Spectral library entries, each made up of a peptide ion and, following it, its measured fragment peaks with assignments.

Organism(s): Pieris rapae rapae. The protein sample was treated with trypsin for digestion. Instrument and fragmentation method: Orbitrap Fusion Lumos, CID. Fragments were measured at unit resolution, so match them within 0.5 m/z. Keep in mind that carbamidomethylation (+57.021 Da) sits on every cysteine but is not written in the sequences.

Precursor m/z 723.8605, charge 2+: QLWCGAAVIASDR
377.10	10	y3
448.09	27	y4
537.07	6	?
549.12	7	?
561.15	24	y5
562.03	5	y5 iso1
574.05	6	?
580.08	6	?
588.21	7	b4
599.87	7	?
602.28	8	?
603.75	10	?
607.48	6	?
616.60	8	?
626.03	5	?
630.12	7	?
649.67	9	?
657.84	6	?
660.26	16	y6
661.32	17	?
664.95	6	?
666.46	11	?
670.33	36	?
674.00	10	?
675.39	5	?
676.99	8	?
683.81	17	?
685.01	6	?
687.98	8	?
688.75	6	?
689.64	9	?
690.31	7	?
691.53	15	?
696.77	12	?
697.94	8	?
699.25	7	b6-NH3
701.60	6	?
702.56	14	?
703.63	24	?
705.47	25	?
706.23	38	?
707.12	17	?
710.03	6	?
713.33	8	y7-H2O
714.00	5	?
714.86	100	precursor-H2O++
715.66	8	?
731.51	13	y7
770.24	10	b7-NH3
771.32	9	?
799.85	5	?
857.30	6	?
859.52	17	y9
869.27	11	b8-NH3
870.22	6	b8-NH3 iso1
886.58	10	b8
887.30	6	?
903.17	32	?
944.14	6	?
982.31	8	b9-NH3
1019.40	8	y10
1020.25	8	?
1070.37	6	b10
1205.35	10	y11
Confidence: 99%